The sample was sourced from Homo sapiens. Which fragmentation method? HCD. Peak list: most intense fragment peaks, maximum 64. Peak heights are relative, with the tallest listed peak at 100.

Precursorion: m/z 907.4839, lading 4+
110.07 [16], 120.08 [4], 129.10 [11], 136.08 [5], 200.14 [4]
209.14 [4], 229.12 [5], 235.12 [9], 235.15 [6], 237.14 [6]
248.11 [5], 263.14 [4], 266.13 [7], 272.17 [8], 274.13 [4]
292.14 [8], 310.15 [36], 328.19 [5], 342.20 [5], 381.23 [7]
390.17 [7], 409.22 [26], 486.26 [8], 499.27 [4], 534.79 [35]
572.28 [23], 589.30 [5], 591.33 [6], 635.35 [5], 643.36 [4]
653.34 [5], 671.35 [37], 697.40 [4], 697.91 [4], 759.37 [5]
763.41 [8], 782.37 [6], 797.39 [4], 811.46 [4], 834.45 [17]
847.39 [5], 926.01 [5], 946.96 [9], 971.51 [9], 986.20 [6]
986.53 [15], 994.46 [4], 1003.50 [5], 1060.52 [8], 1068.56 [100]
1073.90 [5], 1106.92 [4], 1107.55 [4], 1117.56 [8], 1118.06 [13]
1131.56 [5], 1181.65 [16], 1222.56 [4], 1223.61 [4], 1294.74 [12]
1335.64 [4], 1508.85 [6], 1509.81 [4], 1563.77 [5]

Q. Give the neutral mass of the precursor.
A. It comes to 3625.906 Da, via (m/z − 1.00728) × 4.

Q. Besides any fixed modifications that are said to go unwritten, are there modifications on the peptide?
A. The answer is no.

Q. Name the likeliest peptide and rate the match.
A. ATHVYVPYEAKEEFLDLLDVLLPHAQTYVPR
Match confidence: confident, 99%

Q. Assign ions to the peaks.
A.
m/z 272.17: y2
m/z 635.35: y5
m/z 763.41: y6
m/z 834.45: y7
m/z 971.51: y8
m/z 486.26: y8(2+)
m/z 1068.56: y9
m/z 534.79: y9(2+)
m/z 1181.65: y10
m/z 591.33: y10(2+)
m/z 1294.74: y11
m/z 697.40: y12(2+)
m/z 1508.85: y13
m/z 811.46: y14(2+)
m/z 986.20: y25(3+)
m/z 310.15: b3
m/z 409.22: b4
m/z 572.28: b5
m/z 671.35: b6
m/z 1060.52: b9
m/z 1131.56: b10
m/z 759.37: b13(2+)
m/z 946.96: b16(2+)
m/z 1003.50: b17(2+)
m/z 1117.56: b19(2+)
m/z 292.14: b3-H2O
m/z 653.34: b6-H2O
m/z 381.23: a4
m/z 643.36: a6
m/z 200.14: int(AK)
m/z 209.14: int(HV-CO)
m/z 229.12: int(LD)
m/z 235.12: int(PH)
m/z 235.15: int(VY-CO)
m/z 237.14: int(HV)
m/z 263.14: int(VY)
m/z 328.19: int(LDV)
m/z 342.20: int(LDL)
m/z 390.17: int(PYE)
m/z 499.27: int(HVYV)
m/z 589.30: int(PYEAK)
m/z 110.07: immonium H
m/z 120.08: immonium F
m/z 136.08: immonium Y
m/z 697.91: y12(2+) iso1
m/z 986.53: y25(3+) iso1
m/z 1118.06: b19(2+) iso1

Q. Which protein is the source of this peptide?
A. U6 snRNA phosphodiesterase 1 (USB1, Q9BQ65), residues 82 to 112.